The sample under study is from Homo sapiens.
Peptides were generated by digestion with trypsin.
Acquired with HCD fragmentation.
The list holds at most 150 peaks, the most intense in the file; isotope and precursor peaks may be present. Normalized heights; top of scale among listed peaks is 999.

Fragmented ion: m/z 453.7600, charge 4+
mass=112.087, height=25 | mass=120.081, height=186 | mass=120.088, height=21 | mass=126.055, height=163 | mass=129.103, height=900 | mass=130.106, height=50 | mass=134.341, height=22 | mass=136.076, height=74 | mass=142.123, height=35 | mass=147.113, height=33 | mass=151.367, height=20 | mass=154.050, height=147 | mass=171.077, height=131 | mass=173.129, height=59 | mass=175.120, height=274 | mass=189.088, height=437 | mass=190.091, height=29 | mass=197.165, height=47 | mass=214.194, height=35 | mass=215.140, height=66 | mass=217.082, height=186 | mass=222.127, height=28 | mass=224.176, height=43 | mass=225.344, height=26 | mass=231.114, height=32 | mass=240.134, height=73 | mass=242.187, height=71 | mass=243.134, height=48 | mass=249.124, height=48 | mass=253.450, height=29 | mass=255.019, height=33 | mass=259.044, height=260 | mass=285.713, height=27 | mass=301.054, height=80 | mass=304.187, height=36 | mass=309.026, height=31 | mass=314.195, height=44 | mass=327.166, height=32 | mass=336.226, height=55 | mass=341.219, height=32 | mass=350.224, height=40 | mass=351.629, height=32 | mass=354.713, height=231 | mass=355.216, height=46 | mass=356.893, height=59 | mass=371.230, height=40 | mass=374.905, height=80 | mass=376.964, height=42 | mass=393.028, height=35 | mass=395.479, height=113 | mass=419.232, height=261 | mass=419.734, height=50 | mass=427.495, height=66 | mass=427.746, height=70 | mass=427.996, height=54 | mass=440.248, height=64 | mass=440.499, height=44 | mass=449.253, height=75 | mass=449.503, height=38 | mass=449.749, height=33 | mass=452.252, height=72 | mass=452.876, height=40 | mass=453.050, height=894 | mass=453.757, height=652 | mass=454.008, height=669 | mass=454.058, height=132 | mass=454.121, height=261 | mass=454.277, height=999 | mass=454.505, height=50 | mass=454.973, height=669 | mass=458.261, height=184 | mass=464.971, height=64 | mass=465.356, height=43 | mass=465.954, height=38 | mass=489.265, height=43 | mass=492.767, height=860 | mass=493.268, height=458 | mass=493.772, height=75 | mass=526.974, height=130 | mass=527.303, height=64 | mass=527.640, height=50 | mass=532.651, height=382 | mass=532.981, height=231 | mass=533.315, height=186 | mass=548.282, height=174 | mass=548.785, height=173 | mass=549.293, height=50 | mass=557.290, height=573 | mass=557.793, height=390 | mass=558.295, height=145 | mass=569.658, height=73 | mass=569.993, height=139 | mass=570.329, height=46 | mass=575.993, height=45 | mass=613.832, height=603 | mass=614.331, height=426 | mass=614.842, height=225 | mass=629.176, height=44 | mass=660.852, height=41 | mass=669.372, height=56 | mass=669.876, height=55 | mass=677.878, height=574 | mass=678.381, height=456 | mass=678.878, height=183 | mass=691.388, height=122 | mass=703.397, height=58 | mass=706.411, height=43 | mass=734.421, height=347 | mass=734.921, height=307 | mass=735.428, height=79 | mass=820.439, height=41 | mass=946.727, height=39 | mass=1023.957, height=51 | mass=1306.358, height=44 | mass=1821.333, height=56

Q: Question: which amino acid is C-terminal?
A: R = arginine.

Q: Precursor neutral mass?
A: The expression (m/z − 1.00728) × 4 evaluates to 1811.011 Da.

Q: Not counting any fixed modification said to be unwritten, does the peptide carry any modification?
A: No, none to report.

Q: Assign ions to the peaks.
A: 112.087 -> immonium R-NH3 | 120.081 -> immonium F | 136.076 -> immonium Y | 175.120 -> y1+ | 189.088 -> a2+ | 190.091 -> a2+ 13C | 214.194 -> int. KI-CO | 215.140 -> int. LE-CO | 217.082 -> b2+ | 242.187 -> int. KI | 243.134 -> int. LE | 304.187 -> y4++ | 314.195 -> y2-NH3+ | 327.166 -> b3-H2O+ | 341.219 -> b6-H2O++ | 350.224 -> b6++ | 354.713 -> y5++ | 355.216 -> y5++ 13C | 371.230 -> int. EKI | 419.232 -> y6++ | 419.734 -> y6++ 13C | 440.248 -> b4-H2O+ | 449.253 -> precursor-H2O++++ | 449.503 -> precursor-NH3++++ | 453.757 -> precursor++++ | 454.008 -> precursor++++ 13C | 458.261 -> b4+ | 492.767 -> y7++ | 493.268 -> y7++ 13C | 493.772 -> y7++ 13C2 | 532.651 -> y12+++ | 532.981 -> y12+++ 13C | 533.315 -> y12+++ 13C2 | 548.282 -> y8-H2O++ | 548.785 -> y8-H2O++ 13C | 557.290 -> y8++ | 557.793 -> y8++ 13C | 558.295 -> y8++ 13C2 | 613.832 -> y9++ | 614.331 -> y9++ 13C | 669.372 -> y10-NH3++ | 669.876 -> y10-NH3++ 13C | 677.878 -> y10++ | 678.381 -> y10++ 13C | 678.878 -> y10++ 13C2 | 691.388 -> y5-NH3+ | 734.421 -> y11++ | 734.921 -> y11++ 13C | 735.428 -> y11++ 13C2 | 820.439 -> y6-NH3+

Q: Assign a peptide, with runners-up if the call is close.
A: SEKIKLEFETYLRR - 0.90